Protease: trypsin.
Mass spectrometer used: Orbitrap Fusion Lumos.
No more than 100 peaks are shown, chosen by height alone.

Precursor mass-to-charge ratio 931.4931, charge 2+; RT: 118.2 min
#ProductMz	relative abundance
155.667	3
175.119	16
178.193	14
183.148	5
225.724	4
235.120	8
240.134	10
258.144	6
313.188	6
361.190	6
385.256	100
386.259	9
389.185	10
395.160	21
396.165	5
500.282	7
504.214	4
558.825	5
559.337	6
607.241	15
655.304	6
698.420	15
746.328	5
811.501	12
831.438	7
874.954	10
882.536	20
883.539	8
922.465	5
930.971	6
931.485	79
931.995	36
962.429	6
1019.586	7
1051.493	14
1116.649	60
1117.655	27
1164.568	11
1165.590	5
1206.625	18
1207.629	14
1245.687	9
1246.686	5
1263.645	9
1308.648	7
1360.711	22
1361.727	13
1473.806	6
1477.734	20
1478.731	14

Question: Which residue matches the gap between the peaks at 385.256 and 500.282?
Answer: Delta = 115.026; match: aspartate (D) (residue mass 115.027).

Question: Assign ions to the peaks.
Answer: 175.119 [y1 +R], 385.256 [y3 +PL], 500.282 [y4 +D], 698.420 [y6 +VV], 811.501 [y7 +I], 882.536 [y8 +A], 1019.586 [y9 +H], 1116.649 [y10 +P], 558.825 [y10 2+], 1245.687 [y11 +E], 1360.711 [y12 +D], 1473.806 [y13 +I], 831.438 [y15 2+ +GM], 874.954 [y16 2+ +S], 258.144 [b3 +ISG], 389.185 [b4 +M], 746.328 [b7 +IDE], 1051.493 [b10 +PHA], 1164.568 [b11 +I], 1263.645 [b12 +V], 1477.734 [b14 +VD], 240.134 [b3-H2O], 962.429 [b9-H2O], 361.190 [a4], 235.120 [int(PH)], 386.259 [y3 isotope], 883.539 [y8 isotope], 1117.655 [y10 isotope], 1246.686 [y11 isotope], 1478.731 [b14 isotope]

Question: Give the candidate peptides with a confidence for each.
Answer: ISGMIDEPHAIVVDPLR 0.99

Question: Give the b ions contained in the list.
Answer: b3, b4, b7, b10, b11, b12 and b14.

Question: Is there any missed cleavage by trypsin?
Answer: It has none.